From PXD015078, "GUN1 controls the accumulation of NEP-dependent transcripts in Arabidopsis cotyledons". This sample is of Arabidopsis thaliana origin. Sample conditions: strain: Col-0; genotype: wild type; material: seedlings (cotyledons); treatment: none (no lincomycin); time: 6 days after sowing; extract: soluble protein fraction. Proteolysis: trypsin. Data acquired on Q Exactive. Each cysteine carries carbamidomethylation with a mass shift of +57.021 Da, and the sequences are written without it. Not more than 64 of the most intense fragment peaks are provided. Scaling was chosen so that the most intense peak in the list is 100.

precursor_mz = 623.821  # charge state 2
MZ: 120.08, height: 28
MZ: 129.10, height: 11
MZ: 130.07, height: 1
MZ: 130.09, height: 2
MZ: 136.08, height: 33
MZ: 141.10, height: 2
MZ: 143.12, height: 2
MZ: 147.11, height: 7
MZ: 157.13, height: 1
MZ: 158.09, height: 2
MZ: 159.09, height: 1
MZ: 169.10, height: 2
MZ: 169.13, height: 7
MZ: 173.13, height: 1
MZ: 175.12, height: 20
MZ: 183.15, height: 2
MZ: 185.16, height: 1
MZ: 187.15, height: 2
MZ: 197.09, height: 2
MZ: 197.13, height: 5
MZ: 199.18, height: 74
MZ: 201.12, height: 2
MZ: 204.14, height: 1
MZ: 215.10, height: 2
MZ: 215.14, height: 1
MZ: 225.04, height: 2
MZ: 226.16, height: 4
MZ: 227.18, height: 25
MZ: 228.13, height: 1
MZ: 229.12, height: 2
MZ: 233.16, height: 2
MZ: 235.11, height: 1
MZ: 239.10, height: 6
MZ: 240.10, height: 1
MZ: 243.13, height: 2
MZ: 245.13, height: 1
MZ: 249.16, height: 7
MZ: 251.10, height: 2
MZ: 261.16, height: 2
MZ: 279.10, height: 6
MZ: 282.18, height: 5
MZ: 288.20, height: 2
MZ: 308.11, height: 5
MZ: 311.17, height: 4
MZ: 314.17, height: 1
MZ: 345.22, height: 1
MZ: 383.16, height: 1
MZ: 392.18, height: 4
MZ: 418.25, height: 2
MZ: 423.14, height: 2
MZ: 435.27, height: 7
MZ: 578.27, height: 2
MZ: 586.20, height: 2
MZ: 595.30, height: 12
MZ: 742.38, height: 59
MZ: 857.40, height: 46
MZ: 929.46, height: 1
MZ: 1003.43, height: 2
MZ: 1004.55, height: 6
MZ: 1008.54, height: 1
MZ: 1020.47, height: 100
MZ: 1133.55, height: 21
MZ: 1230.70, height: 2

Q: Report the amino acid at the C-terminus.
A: Arginine [R].

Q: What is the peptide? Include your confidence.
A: ILYDFCFLR (99%)

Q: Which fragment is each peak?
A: 175.12: y(1), 288.20: y(2), 435.27: y(3), 595.30: y(4), 742.38: y(5), 857.40: y(6), 1020.47: y(7), 1133.55: y(8), 227.18: b(2), 158.09: y(1)-NH3, 418.25: y(3)-NH3, 578.27: y(4)-NH3, 1003.43: y(7)-NH3, 199.18: a(2), 233.16: int. FL-CO, 251.10: int. YD-CO, 261.16: int. FL, 279.10: int. YD, 308.11: int. FC, 392.18: int. LYD, 423.14: int. DFC, 586.20: int. YDFC, 120.08: immonium F, 136.08: immonium Y

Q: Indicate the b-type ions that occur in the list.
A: b2.